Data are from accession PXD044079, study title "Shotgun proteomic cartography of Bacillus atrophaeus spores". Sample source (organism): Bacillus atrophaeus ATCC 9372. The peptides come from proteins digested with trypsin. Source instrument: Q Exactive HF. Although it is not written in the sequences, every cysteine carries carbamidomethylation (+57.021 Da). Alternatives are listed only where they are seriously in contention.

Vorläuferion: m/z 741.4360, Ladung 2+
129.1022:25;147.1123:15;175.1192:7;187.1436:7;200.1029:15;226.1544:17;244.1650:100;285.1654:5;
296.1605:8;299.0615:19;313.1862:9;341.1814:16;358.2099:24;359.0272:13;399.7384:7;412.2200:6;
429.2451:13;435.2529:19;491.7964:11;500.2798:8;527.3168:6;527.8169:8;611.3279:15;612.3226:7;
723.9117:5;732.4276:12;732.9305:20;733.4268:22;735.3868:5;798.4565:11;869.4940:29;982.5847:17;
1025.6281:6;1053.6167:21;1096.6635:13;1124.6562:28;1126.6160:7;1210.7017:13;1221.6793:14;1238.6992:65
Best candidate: QRVVIAMALAANPK
P(correct): 99%
Modifications: none
Molecular formula: C65H116N20O17S
Calculated monoisotopic mass: 1480.8548 Da
Share of listed intensity explained: 82%
Bonds covered: 8 of 13
From protein: Oligopeptide ABC transporter ATP-binding protein (BATR1942_03365, A0ABM5LUV5)
Residues: 162-175
Precursor neutral mass: 1480.857 Da
Residues the ladder does not order: Q1-R2, V3-M7
Peaks accounted for:
mz,ion
129.1022,y1-H2O
147.1123,y1
226.1544,y2-H2O
244.1650,y2
285.1654,b2
341.1814,y3-NH3
358.2099,y3
399.7384,b7^2
412.2200,y4-NH3
429.2451,y4
435.2529,b8^2
491.7964,b9^2
500.2798,y5
527.3168,b10^2
527.8169,b10^2 iso1
732.4276,precursor-H2O^2
732.9305,precursor-NH3^2
733.4268,precursor-NH3^2 iso1
798.4565,b7
869.4940,b8
982.5847,b9
1025.6281,a10
1053.6167,b10
1096.6635,a11
1124.6562,b11
1210.7017,a12
1221.6793,b12-NH3
1238.6992,b12